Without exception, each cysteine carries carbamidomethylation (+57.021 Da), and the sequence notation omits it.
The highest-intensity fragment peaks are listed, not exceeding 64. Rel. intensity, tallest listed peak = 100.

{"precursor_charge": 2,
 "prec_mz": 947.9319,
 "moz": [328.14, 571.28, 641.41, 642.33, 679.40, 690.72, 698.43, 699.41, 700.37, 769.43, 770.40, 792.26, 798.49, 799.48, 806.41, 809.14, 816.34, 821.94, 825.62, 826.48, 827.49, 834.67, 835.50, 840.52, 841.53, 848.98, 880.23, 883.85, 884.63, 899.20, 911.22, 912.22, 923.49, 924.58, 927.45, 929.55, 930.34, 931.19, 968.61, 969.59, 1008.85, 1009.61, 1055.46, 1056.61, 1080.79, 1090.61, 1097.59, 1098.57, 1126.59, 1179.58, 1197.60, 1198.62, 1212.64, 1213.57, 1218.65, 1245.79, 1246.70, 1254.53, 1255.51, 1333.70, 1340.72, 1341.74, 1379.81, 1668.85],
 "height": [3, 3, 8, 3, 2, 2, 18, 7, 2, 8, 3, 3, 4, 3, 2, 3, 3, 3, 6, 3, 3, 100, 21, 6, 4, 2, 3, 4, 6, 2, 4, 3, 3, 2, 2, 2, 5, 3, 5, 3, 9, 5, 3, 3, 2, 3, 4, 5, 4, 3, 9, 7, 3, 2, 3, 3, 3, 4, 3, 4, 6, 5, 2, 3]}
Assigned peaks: 641.41 is y7+; 698.43 is y8+; 769.43 is y9+; 840.52 is y10+; 968.61 is y12+; 1097.59 is y13+; 1212.64 is y14+; 1340.72 is y16+; 834.67 is y19++; 798.49 is b9+; 927.45 is b10+; 1055.46 is b12+; 1126.59 is b13+; 1197.60 is b14+; 1254.53 is b15+; 1179.58 is b14-H2O+; 1333.70 is b16-H2O+; 1098.57 is a13+; 642.33 is y7+ isotope; 699.41 is y8+ isotope; 841.53 is y10+ isotope; 969.59 is y12+ isotope; 1198.62 is b14+ isotope; 1213.57 is y14+ isotope; 1255.51 is b15+ isotope; 1341.74 is y16+ isotope
Proposed peptide: GAVPDDGADEGAAAGPGPGSAR
Confidence in the match: 0.99
Modifications: none
Chemical formula: C76H119N25O32
Error: +2.1 ppm
Explained intensity: 62%
Backbone bonds with an ion: 9 of 21
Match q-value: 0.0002
Protein: RNA helicase (CHLRE_07g329150v5, A0A2K3DJQ8)
Stretches of unproven order: G1-V3, P4-D6, G7-A8, G11-A12, P16-R22

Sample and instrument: The sample comes from Chlamydomonas reinhardtii. Sample conditions: run type: fraction series; strain: UTEX 2337 (cell wall-less); material: whole cells; extract: nuclear extract (CelLytic PN kit); method: size exclusion fractionation (BioSep-SEC-s4000), Orbitrap Fusion; fraction: 27. Protein cleavage by trypsin. Expect fragment mass errors of up to 0.5 m/z.